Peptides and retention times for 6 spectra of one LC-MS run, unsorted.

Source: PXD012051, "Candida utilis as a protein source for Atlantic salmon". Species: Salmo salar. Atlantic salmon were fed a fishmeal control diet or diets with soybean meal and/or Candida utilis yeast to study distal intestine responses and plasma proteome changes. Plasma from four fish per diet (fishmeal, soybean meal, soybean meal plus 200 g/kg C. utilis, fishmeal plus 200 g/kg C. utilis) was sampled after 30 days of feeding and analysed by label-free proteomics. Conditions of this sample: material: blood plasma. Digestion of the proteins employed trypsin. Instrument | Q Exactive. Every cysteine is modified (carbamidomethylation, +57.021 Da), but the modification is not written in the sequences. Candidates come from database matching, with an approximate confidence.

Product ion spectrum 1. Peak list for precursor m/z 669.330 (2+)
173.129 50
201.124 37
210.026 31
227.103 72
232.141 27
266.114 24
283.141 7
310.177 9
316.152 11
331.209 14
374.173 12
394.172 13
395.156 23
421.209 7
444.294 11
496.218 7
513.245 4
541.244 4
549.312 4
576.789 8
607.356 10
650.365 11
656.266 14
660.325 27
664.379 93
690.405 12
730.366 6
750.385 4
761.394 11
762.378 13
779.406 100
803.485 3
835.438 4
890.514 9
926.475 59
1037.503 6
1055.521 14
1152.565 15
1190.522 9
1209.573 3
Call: QGPEFN(deam)GYLVGR
Confidence in the match: 0.99
Not ruled out: none close
Peaks accounted for:
  779.406 y7
  664.379 y6
  227.103 int(PE)
  926.475 y8
  660.325 p-H2O++
  232.141 y2
  266.114 b3-NH3
  395.156 b4-NH3
  1152.565 y10
  331.209 y3
  656.266 b6-H2O
  1055.521 y9
  762.378 y7-NH3
  394.172 b4-H2O
  374.173 int(PEF)
  444.294 y4
  607.356 y5
  576.789 y10++
  283.141 b3
  1037.503 y9-H2O
  541.244 b5-H2O
Recorded at 75.4 min

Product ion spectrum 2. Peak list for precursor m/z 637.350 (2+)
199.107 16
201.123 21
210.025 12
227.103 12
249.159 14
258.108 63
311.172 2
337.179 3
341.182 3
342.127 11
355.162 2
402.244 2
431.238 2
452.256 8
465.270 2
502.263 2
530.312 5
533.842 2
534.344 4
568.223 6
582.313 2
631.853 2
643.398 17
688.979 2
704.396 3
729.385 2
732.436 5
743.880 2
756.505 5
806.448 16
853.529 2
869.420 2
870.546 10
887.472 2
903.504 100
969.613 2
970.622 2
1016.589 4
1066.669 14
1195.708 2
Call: AADIPYLQNLR
Confidence in the match: 0.99
Not ruled out: none close
Peaks accounted for:
  903.504 y7
  258.108 b3
  643.398 y5
  806.448 y6
  452.256 y7++
  530.312 y4
  1016.589 y8
  402.244 y3
  502.263 int(PYLQ)
Recorded at 84.6 min

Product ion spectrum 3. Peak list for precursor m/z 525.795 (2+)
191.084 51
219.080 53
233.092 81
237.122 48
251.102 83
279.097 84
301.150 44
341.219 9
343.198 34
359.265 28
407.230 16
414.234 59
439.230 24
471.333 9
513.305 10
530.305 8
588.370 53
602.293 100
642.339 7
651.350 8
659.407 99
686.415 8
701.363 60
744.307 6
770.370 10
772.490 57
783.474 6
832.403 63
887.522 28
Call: YDIATQLVK
Confidence in the match: 0.99
Not ruled out: none close
Peaks accounted for:
  659.407 y6
  279.097 b2
  251.102 a2
  414.234 int(IATQ)
  772.490 y7
  588.370 y5
  301.150 int(ATQ)
  343.198 int(TQL)
  887.522 y8
  359.265 y3
  341.219 int(QLV)
Recorded at 66.8 min

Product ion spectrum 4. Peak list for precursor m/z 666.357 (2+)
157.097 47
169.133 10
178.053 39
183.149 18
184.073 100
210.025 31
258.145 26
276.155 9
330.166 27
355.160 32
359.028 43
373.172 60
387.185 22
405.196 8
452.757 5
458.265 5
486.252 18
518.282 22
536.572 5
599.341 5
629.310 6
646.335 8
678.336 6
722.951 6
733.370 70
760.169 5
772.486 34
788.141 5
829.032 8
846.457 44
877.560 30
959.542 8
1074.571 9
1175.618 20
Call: (carb)-ITDLLSQLEEK
Confidence in the match: 0.90
Not ruled out: none close
Peaks accounted for:
  733.370 y6
  373.172 b3
  157.097 b1
  846.457 y7
  355.160 b3-H2O
  330.166 int(TDL)
  258.145 b2
  518.282 y4
  387.185 y3-H2O
  1175.618 y10
  486.252 b4
  276.155 y2
  1074.571 y9
  646.335 y5
  405.196 y3
  959.542 y8
  629.310 y5-NH3
  599.341 b5
Recorded at 151.2 min

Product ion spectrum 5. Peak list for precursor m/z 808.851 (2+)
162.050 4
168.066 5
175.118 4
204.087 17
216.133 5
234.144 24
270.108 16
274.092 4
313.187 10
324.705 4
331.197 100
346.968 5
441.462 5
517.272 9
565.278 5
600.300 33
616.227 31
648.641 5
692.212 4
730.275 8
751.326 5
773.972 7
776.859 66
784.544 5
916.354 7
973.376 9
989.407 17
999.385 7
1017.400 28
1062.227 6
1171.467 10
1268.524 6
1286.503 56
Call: DRDNDNWTPGDPSK
Confidence in the match: 0.99
Not ruled out: none close
Peaks accounted for:
  331.197 y3
  1286.503 b11
  600.300 y6
  616.227 b5
  1017.400 b8
  234.144 y2
  989.407 a8
  270.108 int(PGD)
  313.187 y3-H2O
  1171.467 b10
  730.275 b6
  916.354 b7
  999.385 b8-H2O
  216.133 y2-H2O
Recorded at 35.3 min

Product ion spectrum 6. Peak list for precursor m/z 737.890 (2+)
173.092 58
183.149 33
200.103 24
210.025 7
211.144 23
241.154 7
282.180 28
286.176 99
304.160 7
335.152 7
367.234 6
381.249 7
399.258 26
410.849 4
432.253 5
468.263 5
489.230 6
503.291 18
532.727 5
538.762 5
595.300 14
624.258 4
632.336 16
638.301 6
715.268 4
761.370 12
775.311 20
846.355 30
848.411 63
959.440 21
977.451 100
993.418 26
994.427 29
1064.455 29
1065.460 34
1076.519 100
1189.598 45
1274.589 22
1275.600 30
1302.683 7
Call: TALLVESEEAKER
Confidence in the match: 0.99
Not ruled out: none close
Peaks accounted for:
  977.451 y8
  1076.519 y9
  286.176 b3
  848.411 y7
  173.092 b2
  1189.598 y10
  399.258 b4
  959.440 y8-H2O
  503.291 y4
  632.336 y5
  595.300 y10++
  761.370 y6
  1302.683 y11
  381.249 b4-H2O
  304.160 y2
  489.230 y8++
  432.253 y3
  538.762 y9++
Recorded at 39.0 min